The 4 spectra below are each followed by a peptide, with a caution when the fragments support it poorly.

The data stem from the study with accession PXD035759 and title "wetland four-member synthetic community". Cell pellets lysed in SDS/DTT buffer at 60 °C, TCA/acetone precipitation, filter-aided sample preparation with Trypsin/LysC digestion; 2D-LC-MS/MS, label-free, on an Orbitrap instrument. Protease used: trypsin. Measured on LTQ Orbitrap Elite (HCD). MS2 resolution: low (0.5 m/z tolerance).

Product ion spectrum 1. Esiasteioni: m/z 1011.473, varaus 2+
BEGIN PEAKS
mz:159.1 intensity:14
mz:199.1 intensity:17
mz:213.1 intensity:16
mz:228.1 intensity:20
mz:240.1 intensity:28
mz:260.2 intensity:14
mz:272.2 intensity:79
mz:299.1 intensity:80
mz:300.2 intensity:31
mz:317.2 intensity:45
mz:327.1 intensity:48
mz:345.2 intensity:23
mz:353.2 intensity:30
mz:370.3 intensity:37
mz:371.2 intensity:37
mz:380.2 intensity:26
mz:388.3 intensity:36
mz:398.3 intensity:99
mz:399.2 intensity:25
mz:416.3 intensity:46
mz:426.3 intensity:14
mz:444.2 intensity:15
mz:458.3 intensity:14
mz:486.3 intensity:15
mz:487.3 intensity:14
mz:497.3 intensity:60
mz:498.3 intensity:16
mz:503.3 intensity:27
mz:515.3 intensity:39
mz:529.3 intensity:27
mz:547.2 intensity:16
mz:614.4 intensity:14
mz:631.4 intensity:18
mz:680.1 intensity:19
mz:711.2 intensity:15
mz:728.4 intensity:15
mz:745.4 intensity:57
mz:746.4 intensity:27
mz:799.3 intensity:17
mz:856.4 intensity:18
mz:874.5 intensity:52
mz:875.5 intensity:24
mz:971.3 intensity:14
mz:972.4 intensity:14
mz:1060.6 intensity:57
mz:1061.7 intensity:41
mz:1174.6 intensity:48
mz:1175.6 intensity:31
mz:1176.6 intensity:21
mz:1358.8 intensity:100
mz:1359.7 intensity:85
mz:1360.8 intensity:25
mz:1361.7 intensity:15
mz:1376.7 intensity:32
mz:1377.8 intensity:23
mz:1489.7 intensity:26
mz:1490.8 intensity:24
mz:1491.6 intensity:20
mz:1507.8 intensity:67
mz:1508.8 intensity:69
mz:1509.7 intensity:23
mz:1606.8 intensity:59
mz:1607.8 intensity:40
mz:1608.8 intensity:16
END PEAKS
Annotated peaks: 398.3 b5-H2O, 299.1 b4-H2O, 1508.8 y11 13C, 1507.8 y11, 497.3 b6-H2O, 1606.8 y12, 745.4 y6, 1060.6 y8, 874.5 y7, 1174.6 y9, 416.3 b5, 317.2 b4, 1061.7 y8 13C, 1607.8 y12 13C, 515.3 b6, 370.3 y3-H2O, 388.3 y3, 1175.6 y9 13C, 746.4 y6 13C, 503.3 y4, 1489.7 y11-H2O, 399.2 b5-H2O 13C, 1490.8 y11-H2O 13C, 875.5 y7 13C, 856.4 y7-H2O, 631.4 y5, 199.1 b3-NH3, 498.3 b6-H2O 13C, 728.4 y6-NH3, 486.3 y4-NH3, 260.2 y2, 614.4 y5-NH3
Best candidate: ASGTVVM(ox)WNWENQDQLK (80%); alternatively ASGTVVMW(ox)NWENQDQLK (20%)

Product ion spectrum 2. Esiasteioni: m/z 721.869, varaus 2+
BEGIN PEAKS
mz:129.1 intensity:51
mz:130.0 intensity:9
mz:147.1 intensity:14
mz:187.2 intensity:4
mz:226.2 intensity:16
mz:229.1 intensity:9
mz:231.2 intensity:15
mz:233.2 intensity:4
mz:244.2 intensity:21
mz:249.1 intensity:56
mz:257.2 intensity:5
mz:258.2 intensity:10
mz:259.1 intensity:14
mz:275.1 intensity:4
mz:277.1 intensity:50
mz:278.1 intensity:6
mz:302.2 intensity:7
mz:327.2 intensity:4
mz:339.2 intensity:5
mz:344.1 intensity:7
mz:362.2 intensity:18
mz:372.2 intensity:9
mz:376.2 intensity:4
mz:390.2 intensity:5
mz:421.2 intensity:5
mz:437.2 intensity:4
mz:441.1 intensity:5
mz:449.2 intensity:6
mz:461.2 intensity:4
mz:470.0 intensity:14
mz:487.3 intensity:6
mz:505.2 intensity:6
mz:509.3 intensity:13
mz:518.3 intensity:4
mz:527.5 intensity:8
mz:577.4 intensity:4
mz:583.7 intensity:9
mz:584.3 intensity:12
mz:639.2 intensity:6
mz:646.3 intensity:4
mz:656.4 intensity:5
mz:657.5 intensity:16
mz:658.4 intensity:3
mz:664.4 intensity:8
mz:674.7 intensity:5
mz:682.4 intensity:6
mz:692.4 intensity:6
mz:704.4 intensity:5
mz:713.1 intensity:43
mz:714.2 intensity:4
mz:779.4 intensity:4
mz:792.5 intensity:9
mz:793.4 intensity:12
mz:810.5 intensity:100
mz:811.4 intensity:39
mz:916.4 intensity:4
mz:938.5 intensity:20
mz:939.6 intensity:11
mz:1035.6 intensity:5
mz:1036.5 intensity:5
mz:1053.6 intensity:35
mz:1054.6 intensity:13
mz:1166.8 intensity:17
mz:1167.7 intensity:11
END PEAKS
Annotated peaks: 810.5 y7, 249.1 a2, 129.1 y1-H2O, 277.1 b2, 713.1 p-H2O^2+, 811.4 y7 13C, 1053.6 y9, 938.5 y8, 362.2 y3 or a3, 1166.8 y10, 657.5 y11^2+, 470.0 y8^2+, 147.1 y1, 259.1 b2-H2O, 509.3 y4, 1054.6 y9 13C, 584.3 y10^2+, 793.4 y7-NH3, 1167.7 y10 13C, 939.6 y8 13C, 258.2 y2-NH3, 792.5 y7-H2O, 372.2 b3-H2O, 527.5 y9^2+, 344.1 y3-H2O, 505.2 b4, 487.3 b4-H2O, 390.2 b3, 1035.6 y9-H2O, 656.4 y5, 257.2 y2-H2O, 275.1 y2, 916.4 b8-H2O
Best candidate: EFIDKPGFFSQK (99%)

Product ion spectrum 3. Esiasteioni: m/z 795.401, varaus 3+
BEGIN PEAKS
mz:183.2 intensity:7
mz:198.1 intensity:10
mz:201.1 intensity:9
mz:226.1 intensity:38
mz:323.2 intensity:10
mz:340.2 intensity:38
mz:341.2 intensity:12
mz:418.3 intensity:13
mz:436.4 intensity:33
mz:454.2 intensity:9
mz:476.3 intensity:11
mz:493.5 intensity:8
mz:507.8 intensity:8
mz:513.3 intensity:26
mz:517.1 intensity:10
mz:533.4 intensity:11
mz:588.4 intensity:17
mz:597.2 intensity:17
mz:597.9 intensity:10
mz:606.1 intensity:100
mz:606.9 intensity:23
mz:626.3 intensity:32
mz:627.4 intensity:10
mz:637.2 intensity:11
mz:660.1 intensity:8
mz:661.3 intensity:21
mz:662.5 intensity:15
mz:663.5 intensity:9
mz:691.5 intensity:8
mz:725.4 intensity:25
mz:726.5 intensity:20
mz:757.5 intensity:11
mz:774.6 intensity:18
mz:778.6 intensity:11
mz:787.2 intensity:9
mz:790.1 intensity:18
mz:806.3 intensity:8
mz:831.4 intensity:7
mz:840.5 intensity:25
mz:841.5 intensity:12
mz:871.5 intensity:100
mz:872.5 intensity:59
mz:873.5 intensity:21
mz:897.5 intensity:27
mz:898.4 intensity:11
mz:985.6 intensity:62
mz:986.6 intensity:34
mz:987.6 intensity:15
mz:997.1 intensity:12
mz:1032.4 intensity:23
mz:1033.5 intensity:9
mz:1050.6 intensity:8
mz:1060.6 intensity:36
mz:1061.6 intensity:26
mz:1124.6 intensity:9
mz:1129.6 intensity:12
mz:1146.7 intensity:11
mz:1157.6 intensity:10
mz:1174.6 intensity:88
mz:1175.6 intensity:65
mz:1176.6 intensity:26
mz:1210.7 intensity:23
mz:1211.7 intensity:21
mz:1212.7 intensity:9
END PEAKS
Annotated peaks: 871.5 y8, 606.1 y11^2+, 1174.6 b10, 1175.6 b10 13C, 985.6 y9, 872.5 y8 13C, 1060.6 b9, 986.6 y9 13C, 436.4 y8^2+, 626.3 b5, 897.5 b8, 1061.6 b9 13C, 513.3 b4, 840.5 b7, 725.4 b6, 1210.7 y11, 1211.7 y11 13C, 661.3 y6, 774.6 y7, 418.3 y4, 841.5 b7 13C, 533.4 y5, 898.4 b8 13C, 627.4 b5 13C, 201.1 a2, 691.5 b12-H2O^2+, 493.5 y9^2+
Best candidate: DIFHIVDGYNPQNPIQDGTIK (99%)

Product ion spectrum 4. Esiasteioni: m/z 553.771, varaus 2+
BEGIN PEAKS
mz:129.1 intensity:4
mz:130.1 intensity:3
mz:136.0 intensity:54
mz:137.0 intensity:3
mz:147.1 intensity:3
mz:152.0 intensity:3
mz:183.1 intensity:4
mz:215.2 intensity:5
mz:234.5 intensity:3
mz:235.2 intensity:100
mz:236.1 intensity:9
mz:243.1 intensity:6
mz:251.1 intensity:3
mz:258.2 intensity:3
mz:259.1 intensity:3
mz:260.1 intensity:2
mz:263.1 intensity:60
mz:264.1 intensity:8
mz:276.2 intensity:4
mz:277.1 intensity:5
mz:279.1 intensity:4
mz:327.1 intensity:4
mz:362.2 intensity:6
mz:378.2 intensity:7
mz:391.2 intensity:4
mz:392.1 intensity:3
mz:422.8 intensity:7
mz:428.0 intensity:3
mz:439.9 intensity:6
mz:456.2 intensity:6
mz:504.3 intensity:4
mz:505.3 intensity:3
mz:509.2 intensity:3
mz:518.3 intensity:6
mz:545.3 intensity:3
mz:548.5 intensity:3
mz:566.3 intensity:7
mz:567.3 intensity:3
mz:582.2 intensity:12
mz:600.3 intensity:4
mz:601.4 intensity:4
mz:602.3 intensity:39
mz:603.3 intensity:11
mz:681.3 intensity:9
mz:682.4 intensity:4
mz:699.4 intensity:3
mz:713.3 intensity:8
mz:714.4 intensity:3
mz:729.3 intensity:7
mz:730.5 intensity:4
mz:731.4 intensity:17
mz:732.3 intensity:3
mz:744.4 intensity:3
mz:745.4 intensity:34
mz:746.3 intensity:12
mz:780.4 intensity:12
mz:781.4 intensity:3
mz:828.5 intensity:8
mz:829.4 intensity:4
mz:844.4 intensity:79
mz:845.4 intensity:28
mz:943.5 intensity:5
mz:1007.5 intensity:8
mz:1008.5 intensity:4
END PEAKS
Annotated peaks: 235.2 a2, 844.4 y7, 263.1 b2, 602.3 y5, 845.4 y7 13C, 731.4 y6, 603.3 y5 13C, 713.3 y6-H2O, 276.2 y2, 391.2 y3, 732.3 y6 13C, 258.2 y2-H2O, 147.1 y1, 699.4 b6-NH3
Best candidate: YVIEPNDEK (99%)